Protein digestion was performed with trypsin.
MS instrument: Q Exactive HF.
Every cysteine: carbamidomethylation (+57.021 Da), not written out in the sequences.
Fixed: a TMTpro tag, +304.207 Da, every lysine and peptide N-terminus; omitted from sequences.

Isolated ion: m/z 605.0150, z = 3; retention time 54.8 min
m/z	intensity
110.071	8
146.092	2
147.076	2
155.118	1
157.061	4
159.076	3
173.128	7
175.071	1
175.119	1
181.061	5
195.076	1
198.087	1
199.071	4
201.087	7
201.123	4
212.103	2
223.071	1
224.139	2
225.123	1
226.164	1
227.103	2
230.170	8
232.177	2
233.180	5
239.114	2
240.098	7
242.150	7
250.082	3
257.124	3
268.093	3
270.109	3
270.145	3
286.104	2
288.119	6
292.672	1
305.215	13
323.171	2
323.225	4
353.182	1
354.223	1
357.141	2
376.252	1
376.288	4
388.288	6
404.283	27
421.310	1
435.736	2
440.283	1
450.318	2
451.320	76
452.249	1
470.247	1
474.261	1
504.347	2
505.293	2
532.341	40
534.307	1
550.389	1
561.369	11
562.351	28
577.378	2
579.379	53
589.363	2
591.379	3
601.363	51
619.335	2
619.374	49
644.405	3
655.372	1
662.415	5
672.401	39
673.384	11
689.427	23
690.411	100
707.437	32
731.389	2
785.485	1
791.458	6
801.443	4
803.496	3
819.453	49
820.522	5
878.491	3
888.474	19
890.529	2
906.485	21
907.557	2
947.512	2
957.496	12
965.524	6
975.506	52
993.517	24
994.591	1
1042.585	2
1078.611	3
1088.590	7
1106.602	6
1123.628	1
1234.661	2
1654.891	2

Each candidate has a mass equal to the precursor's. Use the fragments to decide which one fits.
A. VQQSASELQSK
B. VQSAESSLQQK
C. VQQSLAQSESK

Answer: B
Matched b and y ions stand at 4 for A, 18 for B and 4 for C.

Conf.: 0.99
Ion assignments:
147.08 int(SS-CO)
157.06 int(SS-H2O)
159.08 int(SA)
173.13 int(SL-CO)
175.07 int(SS)
201.09 int(AE)
201.12 int(SL)
226.16 y1^2
242.15 int(LQ)
257.12 int(QQ)
270.11 int(SAE-H2O)
288.12 int(SAE)
305.22 tag ion
354.22 y3^2
376.29 a1
404.28 b1
451.32 y1
504.35 a2
532.34 b2
561.37 y2-H2O
562.35 y2-NH3
579.38 y2
591.38 a3
601.36 b3-H2O
619.37 b3
662.42 a4
672.40 b4-H2O
673.38 b4-NH3
689.43 y3-H2O
690.41 b4
707.44 y3
791.46 a5
801.44 b5-H2O
803.50 y4-NH3
819.45 b5
820.52 y4
878.49 a6
888.47 b6-H2O
890.53 y5-NH3
906.49 b6
907.56 y5
965.52 a7
975.51 b7-H2O
993.52 b7
994.59 y6
1078.61 a8
1088.59 b8-H2O
1106.60 b8
1123.63 y7
1234.66 b9